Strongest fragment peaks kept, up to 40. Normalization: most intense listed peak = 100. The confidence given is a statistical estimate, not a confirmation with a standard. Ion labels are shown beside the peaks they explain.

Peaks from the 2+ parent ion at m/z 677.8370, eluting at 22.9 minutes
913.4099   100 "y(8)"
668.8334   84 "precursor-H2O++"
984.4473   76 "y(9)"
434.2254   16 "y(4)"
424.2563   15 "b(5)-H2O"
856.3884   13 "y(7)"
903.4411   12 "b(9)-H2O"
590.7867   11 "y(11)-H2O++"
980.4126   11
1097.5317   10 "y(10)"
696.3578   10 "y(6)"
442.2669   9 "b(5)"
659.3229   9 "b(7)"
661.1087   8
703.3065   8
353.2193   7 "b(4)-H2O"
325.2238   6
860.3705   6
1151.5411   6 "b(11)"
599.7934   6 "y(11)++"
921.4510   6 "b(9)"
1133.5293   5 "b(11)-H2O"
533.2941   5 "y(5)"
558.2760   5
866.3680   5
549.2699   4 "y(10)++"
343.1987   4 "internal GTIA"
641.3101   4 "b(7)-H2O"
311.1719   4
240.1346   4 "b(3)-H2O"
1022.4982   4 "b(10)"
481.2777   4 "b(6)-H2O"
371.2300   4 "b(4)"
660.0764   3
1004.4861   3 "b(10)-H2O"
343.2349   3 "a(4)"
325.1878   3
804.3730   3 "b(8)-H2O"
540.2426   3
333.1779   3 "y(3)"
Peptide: VGTIAGC[Carbamidomethyl]YVTEGK (firm)
Modified residues: carbamidomethylation on C7; Chemical formula: C58H95N15O20S; Calculated mass: 1353.6599 Da; Matched intensity: 88%; Bond coverage: 10 of 12; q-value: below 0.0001; Protein's organism: Staphylococcus aureus; Observed mass: 1353.659 Da

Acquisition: Origin (species): Staphylococcus aureus. Recorded for this sample: strain: USA300 JE2; material: cells; medium: tryptic soy agar with 100 mM MgCl2; time: 24 h growth; extract: streptavidin enrichment of probe-labelled proteins. Proteins were digested with trypsin. Spectra were acquired by CID fragmentation; the instrument was LTQ Orbitrap.